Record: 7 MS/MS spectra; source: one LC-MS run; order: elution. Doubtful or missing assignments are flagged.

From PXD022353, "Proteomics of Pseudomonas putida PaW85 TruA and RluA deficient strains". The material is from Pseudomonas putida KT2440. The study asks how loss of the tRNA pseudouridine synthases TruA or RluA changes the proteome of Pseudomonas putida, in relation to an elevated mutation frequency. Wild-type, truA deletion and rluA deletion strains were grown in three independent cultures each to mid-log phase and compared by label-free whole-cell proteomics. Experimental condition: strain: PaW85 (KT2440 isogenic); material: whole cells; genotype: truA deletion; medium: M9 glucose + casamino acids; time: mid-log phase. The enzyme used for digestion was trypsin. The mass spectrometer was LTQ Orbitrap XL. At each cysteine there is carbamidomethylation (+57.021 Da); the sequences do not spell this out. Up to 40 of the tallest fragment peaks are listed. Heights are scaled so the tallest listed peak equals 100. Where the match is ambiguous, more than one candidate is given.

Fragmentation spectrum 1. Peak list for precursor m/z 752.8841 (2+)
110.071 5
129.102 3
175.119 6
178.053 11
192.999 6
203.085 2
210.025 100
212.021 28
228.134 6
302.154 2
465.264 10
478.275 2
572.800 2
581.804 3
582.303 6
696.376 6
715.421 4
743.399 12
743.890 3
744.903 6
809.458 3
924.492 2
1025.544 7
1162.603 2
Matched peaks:
175.119	y1
203.085	b2
302.154	b3
465.264	y8 2+
715.421	y6
Ranked matches:
1. MAVASDVDAAELRR isolated at M+1 0.90
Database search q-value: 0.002

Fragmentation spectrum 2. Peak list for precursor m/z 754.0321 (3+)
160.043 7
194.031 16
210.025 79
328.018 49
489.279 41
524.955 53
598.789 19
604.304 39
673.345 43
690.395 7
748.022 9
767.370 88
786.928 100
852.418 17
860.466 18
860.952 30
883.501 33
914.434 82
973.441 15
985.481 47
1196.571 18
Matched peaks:
489.279	y4
598.789	y10 2+
604.304	y5
748.022	prec-NH3 3+
767.370	y6
914.434	y7
985.481	y8
1196.571	y10
Ranked matches:
1. ANKEQYKSNPNAFYDSLNR isolated at M+1 0.90
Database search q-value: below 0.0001

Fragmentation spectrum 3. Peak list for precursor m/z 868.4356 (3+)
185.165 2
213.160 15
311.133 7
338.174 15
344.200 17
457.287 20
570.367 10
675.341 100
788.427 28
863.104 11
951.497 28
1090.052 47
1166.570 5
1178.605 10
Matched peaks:
185.165	a2
213.160	b2
338.174	y7 2+
344.200	b3
457.287	b4
570.367	b5
675.341	y7
788.427	y8
951.497	y9
1178.605	y11
Ranked matches:
1. VLMLIDPSDQYM[+15.9949]NLYLPASTSGR isolated at M+3 0.90
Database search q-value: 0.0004

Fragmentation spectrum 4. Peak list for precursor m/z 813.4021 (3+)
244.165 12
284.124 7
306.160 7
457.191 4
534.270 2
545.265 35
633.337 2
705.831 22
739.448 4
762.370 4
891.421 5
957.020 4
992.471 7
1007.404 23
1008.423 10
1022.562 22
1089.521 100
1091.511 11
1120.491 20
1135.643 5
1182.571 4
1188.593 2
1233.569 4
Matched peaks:
306.160	y2
457.191	int(PTEE)
534.270	y4
545.265	y9 2+
633.337	y5
891.421	y7
992.471	y8
1089.521	y9
1188.593	y10
Ranked matches:
1. LAGM[+15.9949]EDGFGEILVPTEEVVEMR isolated at M+1 0.90
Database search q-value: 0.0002

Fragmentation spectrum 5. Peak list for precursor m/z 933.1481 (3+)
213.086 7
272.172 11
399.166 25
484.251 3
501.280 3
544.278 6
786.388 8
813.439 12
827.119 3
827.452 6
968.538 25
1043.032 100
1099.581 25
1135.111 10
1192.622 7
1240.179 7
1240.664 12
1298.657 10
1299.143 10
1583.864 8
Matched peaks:
827.452	y8
1240.664	b11
Ranked matches:
1. TIEALYAQGHRVGMVGDGINDAPALAR isolated at M+2 0.40

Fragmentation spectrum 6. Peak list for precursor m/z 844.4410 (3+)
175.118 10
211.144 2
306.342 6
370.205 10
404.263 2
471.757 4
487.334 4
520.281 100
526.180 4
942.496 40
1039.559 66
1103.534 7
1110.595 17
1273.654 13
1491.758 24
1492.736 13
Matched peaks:
471.757	y8 2+
520.281	y9 2+
942.496	y8
1039.559	y9
1103.534	b11
1110.595	y10
1273.654	b13
1491.758	b15
Ranked matches:
1. GLSGEIARDFGLGFAPPGWDNLLK isolated at M+1 0.60

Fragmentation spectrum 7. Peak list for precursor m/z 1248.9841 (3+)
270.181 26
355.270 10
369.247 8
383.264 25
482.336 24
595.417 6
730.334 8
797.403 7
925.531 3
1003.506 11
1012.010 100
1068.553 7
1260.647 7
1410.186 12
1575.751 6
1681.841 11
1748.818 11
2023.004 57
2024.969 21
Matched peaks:
270.181	b3
355.270	a4
369.247	int(VGIV)
383.264	b4
482.336	b5
595.417	b6
925.531	b9
1012.010	y18 2+
1068.553	y19 2+
1260.647	y23 2+
2023.004	y18
Ranked matches:
1. IVGIVISDQPDSPSTVLPPDDETQGIADHLINFLK isolated at M+1 0.60